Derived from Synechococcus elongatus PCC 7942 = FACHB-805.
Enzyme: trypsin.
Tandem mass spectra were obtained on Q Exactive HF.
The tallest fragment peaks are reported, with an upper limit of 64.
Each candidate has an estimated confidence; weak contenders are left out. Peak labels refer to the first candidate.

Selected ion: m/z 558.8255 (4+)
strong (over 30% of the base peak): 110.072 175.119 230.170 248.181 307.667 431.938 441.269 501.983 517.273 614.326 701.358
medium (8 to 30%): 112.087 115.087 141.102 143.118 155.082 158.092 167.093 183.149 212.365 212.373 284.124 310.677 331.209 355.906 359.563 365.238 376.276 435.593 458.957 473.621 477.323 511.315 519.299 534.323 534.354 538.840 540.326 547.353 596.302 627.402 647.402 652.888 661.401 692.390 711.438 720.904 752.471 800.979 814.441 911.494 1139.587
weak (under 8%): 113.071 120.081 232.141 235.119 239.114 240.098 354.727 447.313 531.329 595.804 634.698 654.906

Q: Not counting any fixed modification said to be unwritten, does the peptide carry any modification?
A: Yes: a TMT 6/10/11-plex tag on the N-terminus and a TMT 6/10/11-plex tag on K6.

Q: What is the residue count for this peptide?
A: Residues: 17.

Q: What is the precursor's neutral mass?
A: 2231.273 Da; that is (m/z − 1.00728) times 4.

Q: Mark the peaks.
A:
* 110.072 = immonium H
* 112.087 = immonium R-17
* 155.082 = PG internal
* 158.092 = y1-17
* 175.119 = y1
* 230.170 = intact tag
* 232.141 = y2
* 284.124 = PGE internal
* 307.667 = y6^2
* 310.677 = b4-17^2
* 331.209 = y3
* 365.238 = b6^3
* 441.269 = b8^3
* 473.621 = b9^3
* 511.315 = b10^3
* 517.273 = y5
* 538.840 = b6-17^2
* 540.326 = b11^3
* 547.353 = b6^2
* 614.326 = y6
* 634.698 = b14^3
* 652.888 = b8-17^2
* 661.401 = b8^2
* 701.358 = y7
* 800.979 = b11-18^2
* 814.441 = y8
* 911.494 = y9
* 1139.587 = y11

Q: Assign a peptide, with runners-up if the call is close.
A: (tmt)-GRGHVK(tmt)PMPLSPGEVGR, 99%

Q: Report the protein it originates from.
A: Transcription termination/antitermination protein NusG (nusG, Q31QK2), residues 119 to 135 (shared; other genes: 1).

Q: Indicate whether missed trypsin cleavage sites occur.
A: The chain stayed uncut after R2, which makes 1.

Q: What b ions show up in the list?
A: b6, b8, b9, b10, b11 and b14.

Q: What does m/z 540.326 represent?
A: The ion b11^3 accounts for m/z 540.326: the first 11 residues (GRGHVKPMPLS), charge 3+.